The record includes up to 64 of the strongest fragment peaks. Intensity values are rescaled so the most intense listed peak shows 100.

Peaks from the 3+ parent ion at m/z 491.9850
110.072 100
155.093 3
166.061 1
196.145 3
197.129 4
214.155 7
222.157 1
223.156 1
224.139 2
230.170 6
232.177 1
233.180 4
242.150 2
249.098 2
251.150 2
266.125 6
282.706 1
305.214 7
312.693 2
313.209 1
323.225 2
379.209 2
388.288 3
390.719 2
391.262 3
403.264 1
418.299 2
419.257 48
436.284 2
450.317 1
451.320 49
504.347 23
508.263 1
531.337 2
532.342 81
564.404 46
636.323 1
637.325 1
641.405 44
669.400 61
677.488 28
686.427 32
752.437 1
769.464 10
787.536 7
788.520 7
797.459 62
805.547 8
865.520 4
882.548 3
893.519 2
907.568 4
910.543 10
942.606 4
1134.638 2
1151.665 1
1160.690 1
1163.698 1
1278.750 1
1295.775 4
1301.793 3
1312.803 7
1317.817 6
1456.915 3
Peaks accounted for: immonium H 110.072 | int QL-CO 214.155 | int LH-CO 223.156 | int QL 242.150 | int LH 251.150 | int HQ 266.125 | y2++ 282.706 | whole tag 305.214 | int LHQ 379.209 | b4-NH3++ 390.719 | a1 391.262 | b1 419.257 | y1 451.320 | a2 504.347 | b2 532.342 | y2 564.404 | a3 641.405 | b3 669.400 | y3 677.488 | a4 769.464 | y4-H2O 787.536 | y4-NH3 788.520 | b4 797.459 | y4 805.547 | a5 882.548 | b5-NH3 893.519 | b5 910.543 | y5 942.606
Sequences that fit:
  [+304.2071]-NLHQLLK[+304.2071] - 99%
Chemical formula: C55[13C]14H118N14[15N]4O16
Calculated monoisotopic mass: 1472.9324 Da
Error: +0.5 ppm
Intensity explained: 84%
Bonds covered: 6 of 6
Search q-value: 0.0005
Measured neutral mass: 1472.933 Da

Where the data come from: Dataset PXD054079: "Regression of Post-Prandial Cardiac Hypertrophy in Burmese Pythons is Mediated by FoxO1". Source organism: Python bivittatus. Sample details: material: heart ventricle tissue; mixed: pooled feeding timepoints (TMT multiplex). The digestion used trypsin. Which instrument? Q Exactive HF-X. Fragment m/z values are singly charged equivalents where a charge could be assigned, and as recorded otherwise.